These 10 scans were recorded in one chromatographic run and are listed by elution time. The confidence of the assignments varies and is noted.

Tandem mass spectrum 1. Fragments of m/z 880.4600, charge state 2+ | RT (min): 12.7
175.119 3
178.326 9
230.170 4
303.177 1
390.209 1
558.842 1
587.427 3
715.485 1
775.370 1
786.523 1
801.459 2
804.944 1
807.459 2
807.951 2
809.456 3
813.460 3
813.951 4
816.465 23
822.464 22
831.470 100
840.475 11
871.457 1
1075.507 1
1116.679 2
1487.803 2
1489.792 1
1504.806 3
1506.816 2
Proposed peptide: [TMT6plex]-K[TMT6plex]QATTQSS[Phospho]SQR (50%) / [TMT6plex]-K[TMT6plex]QATTQS[Phospho]SSQR (45%)
Assignments for the first candidate: 175.119 (y1), 230.170 (cleaved tag), 303.177 (y2), 390.209 (y3), 558.842 (b6++), 587.427 (b1), 715.485 (b2), 775.370 (y7-H3PO4), 786.523 (b3), 831.470 (precursor-H3PO4++), 871.457 (precursor-H2O++), 1075.507 (y10-H3PO4), 1116.679 (b6)

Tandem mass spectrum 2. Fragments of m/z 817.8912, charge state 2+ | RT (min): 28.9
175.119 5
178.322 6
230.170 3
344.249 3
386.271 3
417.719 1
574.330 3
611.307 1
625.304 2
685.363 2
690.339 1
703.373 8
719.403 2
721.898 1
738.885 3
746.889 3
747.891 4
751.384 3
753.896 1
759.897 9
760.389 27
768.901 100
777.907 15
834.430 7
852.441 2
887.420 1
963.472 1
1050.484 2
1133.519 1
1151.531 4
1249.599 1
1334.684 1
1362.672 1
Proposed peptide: [TMT6plex]-RTYS[Phospho]DEASQLR (95%)
Assignments: 175.119 (y1), 230.170 (cleaved tag), 386.271 (b1), 417.719 (b5-H3PO4++), 574.330 (y5), 625.304 (b9-H3PO4++), 685.363 (y6-H2O), 703.373 (y6), 719.403 (b4-H3PO4), 768.901 (precursor-H3PO4++), 834.430 (b5-H3PO4), 887.420 (y8-H3PO4), 963.472 (b6-H3PO4), 1050.484 (y9-H3PO4), 1151.531 (y10-H3PO4), 1249.599 (b9-H3PO4), 1362.672 (b10-H3PO4)

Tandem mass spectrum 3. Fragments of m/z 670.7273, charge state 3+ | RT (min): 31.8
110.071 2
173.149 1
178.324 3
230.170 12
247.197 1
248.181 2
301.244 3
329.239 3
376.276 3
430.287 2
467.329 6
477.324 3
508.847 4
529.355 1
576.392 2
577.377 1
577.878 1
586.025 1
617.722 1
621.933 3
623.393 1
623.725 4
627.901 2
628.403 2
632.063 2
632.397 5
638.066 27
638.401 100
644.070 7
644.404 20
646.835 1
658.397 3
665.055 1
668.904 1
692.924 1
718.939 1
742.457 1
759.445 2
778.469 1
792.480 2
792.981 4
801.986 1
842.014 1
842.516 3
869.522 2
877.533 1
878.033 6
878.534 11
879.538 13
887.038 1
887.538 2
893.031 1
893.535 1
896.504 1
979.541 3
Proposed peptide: [TMT6plex]-VTVETHT[Phospho]K[TMT6plex]VTK[TMT6plex] (99%)
Assignments: 110.071 (H immonium), 230.170 (cleaved tag), 301.244 (a1), 329.239 (b1), 376.276 (y1), 430.287 (b2), 467.329 (y4++), 477.324 (y2), 508.847 (y5-H3PO4++), 529.355 (b3), 576.392 (y3), 577.377 (y6-H3PO4++), 577.878 (y6-H3PO4++ isotope), 627.901 (y7-H3PO4++), 628.403 (y7-H3PO4++ isotope), 638.066 (precursor-H3PO4+++), 658.397 (b4), 665.055 (precursor-NH3+++), 668.904 (b8-H3PO4++), 759.445 (b5), 792.480 (y10-H3PO4++), 792.981 (y10-H3PO4++ isotope), 896.504 (b6), 979.541 (b7-H3PO4)

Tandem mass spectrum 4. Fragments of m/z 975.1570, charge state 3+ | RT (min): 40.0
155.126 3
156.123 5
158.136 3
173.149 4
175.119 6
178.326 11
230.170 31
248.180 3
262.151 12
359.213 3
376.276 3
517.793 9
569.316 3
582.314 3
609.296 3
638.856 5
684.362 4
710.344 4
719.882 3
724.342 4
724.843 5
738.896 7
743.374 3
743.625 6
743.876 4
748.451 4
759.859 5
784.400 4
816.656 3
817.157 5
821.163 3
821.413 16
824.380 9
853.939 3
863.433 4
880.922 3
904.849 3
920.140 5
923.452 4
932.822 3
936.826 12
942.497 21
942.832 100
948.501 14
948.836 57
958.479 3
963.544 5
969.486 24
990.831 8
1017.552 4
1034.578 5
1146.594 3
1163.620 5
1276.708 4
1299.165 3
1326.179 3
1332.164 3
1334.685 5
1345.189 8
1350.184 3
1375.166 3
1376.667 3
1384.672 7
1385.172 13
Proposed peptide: [TMT6plex]-QK[TMT6plex]Y[Phospho]EESQSELESSQK[TMT6plex]EAR (75%) / [TMT6plex]-QK[TMT6plex]YEESQS[Phospho]ELESSQK[TMT6plex]EAR (10%) / [TMT6plex]-QK[TMT6plex]YEES[Phospho]QSELESSQK[TMT6plex]EAR (5%)
Assignments for the first candidate: 175.119 (y1), 230.170 (cleaved tag), 517.793 (y7++), 582.314 (y8++), 638.856 (y9++), 759.859 (b8++), 824.380 (b9++), 880.922 (b10++), 942.497 (precursor-H3PO4+++), 969.486 (precursor-NH3+++), 1017.552 (y7-NH3), 1034.578 (y7), 1146.594 (y8-NH3), 1163.620 (y8), 1276.708 (y9)

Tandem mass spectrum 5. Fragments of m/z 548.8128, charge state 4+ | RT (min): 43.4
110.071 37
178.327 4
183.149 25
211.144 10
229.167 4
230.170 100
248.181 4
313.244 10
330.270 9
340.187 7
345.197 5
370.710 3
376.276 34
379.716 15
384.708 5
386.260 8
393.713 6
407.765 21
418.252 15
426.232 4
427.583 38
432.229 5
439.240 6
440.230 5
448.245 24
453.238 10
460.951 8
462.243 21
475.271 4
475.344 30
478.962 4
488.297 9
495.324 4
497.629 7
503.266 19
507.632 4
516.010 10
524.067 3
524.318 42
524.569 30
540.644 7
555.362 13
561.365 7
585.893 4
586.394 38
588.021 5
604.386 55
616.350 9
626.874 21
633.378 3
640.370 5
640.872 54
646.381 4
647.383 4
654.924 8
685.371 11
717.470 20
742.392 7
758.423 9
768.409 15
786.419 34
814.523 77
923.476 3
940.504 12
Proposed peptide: [TMT6plex]-DSALS[Phospho]THK[TMT6plex]PIEVK[TMT6plex] (95%) / [TMT6plex]-DSALST[Phospho]HK[TMT6plex]PIEVK[TMT6plex] (5%)
Assignments for the first candidate: 110.071 (H immonium), 183.149 (int PI-CO), 211.144 (int PI), 230.170 (cleaved tag), 340.187 (int PIE), 345.197 (b1), 376.276 (y1), 407.765 (y5++), 432.229 (b2), 462.243 (b7-H3PO4++), 475.271 (a3), 475.344 (y2), 495.324 (int HK[TMT6plex]), 503.266 (b3), 524.318 (precursor-H3PO4++++), 524.569 (precursor-H3PO4++++ isotope), 586.394 (y6++), 604.386 (y3), 616.350 (b4), 640.872 (b8-H3PO4++), 654.924 (y7++), 685.371 (b5-H3PO4), 717.470 (y4), 786.419 (b6-H3PO4), 814.523 (y5), 923.476 (b7-H3PO4)

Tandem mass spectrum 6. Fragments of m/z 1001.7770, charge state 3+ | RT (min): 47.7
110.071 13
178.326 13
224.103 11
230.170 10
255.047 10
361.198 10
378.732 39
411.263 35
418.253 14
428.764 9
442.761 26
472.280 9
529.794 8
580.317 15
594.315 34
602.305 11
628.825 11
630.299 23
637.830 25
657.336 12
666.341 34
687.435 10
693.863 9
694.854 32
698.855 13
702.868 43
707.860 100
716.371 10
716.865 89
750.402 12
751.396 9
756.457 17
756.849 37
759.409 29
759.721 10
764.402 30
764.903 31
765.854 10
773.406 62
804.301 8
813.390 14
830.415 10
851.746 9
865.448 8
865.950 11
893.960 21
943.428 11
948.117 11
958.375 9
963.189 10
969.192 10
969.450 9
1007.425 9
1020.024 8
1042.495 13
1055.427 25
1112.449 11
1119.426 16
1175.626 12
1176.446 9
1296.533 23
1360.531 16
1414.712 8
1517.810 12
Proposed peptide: [TMT6plex]-SRTLS[Phospho]QSSESGTLPSGPPGHTM[Oxidation]EVSC[Methylthio] (85%)
Assignments: 110.071 (H immonium), 230.170 (cleaved tag), 255.047 (y2), 378.732 (b5-H3PO4++), 442.761 (b6-H3PO4++), 529.794 (b8-H3PO4++), 594.315 (b9-H3PO4++), 637.830 (b10-H3PO4++), 666.341 (b11-H3PO4++), 687.435 (b4), 716.865 (b12-H3PO4++), 756.457 (b5-H3PO4), 756.849 (b12-H2O++), 765.854 (b12++), 773.406 (b13-H3PO4++), 804.301 (y7-CH4SO), 813.390 (b13-H2O++), 865.448 (b15-H3PO4++), 865.950 (b15-H3PO4++ isotope), 893.960 (b16-H3PO4++), 958.375 (y9-CH4SO), 1055.427 (y10-CH4SO), 1112.449 (y11-CH4SO), 1119.426 (y10), 1176.446 (y11), 1296.533 (y13-CH4SO), 1360.531 (y13)

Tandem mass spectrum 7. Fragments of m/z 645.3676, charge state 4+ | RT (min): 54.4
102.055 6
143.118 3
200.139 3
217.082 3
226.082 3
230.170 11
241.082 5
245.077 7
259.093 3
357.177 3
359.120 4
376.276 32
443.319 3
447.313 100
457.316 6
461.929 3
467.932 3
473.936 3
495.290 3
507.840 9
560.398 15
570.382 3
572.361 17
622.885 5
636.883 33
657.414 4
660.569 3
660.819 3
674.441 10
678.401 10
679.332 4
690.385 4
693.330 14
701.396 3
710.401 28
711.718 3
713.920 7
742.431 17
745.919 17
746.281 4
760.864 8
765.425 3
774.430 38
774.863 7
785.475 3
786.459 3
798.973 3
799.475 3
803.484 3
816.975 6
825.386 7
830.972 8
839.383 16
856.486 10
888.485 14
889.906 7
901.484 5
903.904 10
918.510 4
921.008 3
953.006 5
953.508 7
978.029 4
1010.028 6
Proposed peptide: [TMT6plex]-VK[TMT6plex]NLTEEM[Oxidation]AGLDENIAK[TMT6plex] (99%)
Assignments: 102.055 (E immonium), 217.082 (int DE-CO), 230.170 (cleaved tag), 241.082 (int EE-H2O), 245.077 (int DE), 259.093 (int EE), 357.177 (int ENI), 359.120 (int DEN), 376.276 (y1), 447.313 (y2), 457.316 (b4++), 507.840 (b5++), 560.398 (y3), 572.361 (b6++), 636.883 (b7++), 657.414 (y4-NH3), 674.441 (y4), 701.396 (b8-H2O++), 710.401 (b8++), 745.919 (b9++), 765.425 (b10-H2O++), 774.430 (b10++), 785.475 (y5-H2O), 786.459 (y5-NH3), 803.484 (y5), 830.972 (b11++), 888.485 (b12++), 901.484 (y6-NH3), 918.510 (y6), 953.006 (b13++), 953.508 (b13++ isotope), 1010.028 (b14++)

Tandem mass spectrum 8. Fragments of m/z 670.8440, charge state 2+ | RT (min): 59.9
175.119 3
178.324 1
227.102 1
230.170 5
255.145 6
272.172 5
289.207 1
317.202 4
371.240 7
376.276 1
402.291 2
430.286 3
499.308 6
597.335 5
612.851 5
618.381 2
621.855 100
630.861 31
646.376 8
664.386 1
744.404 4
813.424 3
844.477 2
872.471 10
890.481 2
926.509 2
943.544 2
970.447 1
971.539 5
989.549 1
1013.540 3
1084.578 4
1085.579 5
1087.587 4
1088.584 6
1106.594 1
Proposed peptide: [TMT6plex]-SIS[Phospho]FPEVPR (99%)
Assignments: 175.119 (y1), 227.102 (int PE), 230.170 (cleaved tag), 255.145 (y2-NH3), 272.172 (y2), 289.207 (a1), 317.202 (b1), 371.240 (y3), 402.291 (a2), 430.286 (b2), 499.308 (b3-H3PO4), 597.335 (y5), 621.855 (precursor-H3PO4++), 646.376 (b4-H3PO4), 744.404 (y6), 813.424 (y7-H3PO4), 872.471 (b6-H3PO4), 926.509 (y8-H3PO4), 970.447 (b6), 971.539 (b7-H3PO4)

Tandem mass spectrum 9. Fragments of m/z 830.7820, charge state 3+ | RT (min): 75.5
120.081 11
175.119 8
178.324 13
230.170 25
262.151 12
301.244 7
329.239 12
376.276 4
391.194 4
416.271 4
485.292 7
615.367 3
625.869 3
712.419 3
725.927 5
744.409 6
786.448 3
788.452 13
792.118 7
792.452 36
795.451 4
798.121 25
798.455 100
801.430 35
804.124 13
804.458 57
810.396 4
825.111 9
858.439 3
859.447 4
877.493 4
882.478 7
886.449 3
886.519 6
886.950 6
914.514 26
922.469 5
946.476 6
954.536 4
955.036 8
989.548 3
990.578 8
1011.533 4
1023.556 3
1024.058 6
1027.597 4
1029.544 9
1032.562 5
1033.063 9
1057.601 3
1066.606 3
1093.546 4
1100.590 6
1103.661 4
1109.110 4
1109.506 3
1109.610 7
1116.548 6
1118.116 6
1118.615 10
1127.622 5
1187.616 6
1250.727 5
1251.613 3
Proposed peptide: [TMT6plex]-VSS[Phospho]GGLTESLFILK[TMT6plex]EESR (95%)
Assignments: 120.081 (F immonium), 175.119 (y1), 230.170 (cleaved tag), 262.151 (y2), 301.244 (a1), 329.239 (b1), 391.194 (y3), 416.271 (b2), 485.292 (b3-H3PO4), 625.869 (y8++), 712.419 (b6-H3PO4), 725.927 (y10++), 798.121 (precursor-H3PO4+++), 810.396 (b6), 825.111 (precursor-NH3+++), 877.493 (y5), 954.536 (y15++), 955.036 (y15++ isotope), 990.578 (y6), 1029.544 (b9-H3PO4), 1032.562 (y17-H3PO4++), 1033.063 (y17-H3PO4++ isotope), 1103.661 (y7), 1109.506 (b9-H2O), 1250.727 (y8)

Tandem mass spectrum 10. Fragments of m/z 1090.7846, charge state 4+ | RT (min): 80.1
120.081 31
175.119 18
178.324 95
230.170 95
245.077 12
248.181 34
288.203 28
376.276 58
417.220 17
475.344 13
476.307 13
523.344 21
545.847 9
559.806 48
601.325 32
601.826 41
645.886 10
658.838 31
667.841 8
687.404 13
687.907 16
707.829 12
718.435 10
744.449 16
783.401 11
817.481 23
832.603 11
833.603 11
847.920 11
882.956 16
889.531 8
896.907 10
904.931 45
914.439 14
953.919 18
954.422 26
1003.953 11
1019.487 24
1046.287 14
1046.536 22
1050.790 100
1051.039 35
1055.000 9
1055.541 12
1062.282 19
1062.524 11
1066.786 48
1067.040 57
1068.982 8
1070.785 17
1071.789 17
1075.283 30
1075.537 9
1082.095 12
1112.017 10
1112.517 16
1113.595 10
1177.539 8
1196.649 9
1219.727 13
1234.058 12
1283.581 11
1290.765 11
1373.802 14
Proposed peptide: [TMT6plex]-FVLEREDT[Phospho]DTFEDVEADENVFLM[Oxidation]AEEEK[TMT6plex]VK[TMT6plex] (90%)
Assignments: 120.081 (F immonium), 230.170 (cleaved tag), 376.276 (y1), 475.344 (y2), 476.307 (b2), 545.847 (y5++), 559.806 (b7++), 601.325 (b8-H3PO4++), 601.826 (b8-H3PO4++ isotope), 645.886 (y7++), 658.838 (b9-H3PO4++), 707.829 (b9++), 718.435 (b4), 832.603 (y3), 833.603 (y3 isotope), 904.931 (b13-H3PO4++), 953.919 (b13++), 954.422 (b13++ isotope), 1112.017 (b17-H3PO4++), 1112.517 (b17-H3PO4++ isotope), 1113.595 (y15++), 1219.727 (y6), 1290.765 (y7), 1373.802 (y8-CH4SO)

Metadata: Species: Mus musculus. Digest: trypsin. Acquisition was done on Orbitrap Fusion Lumos.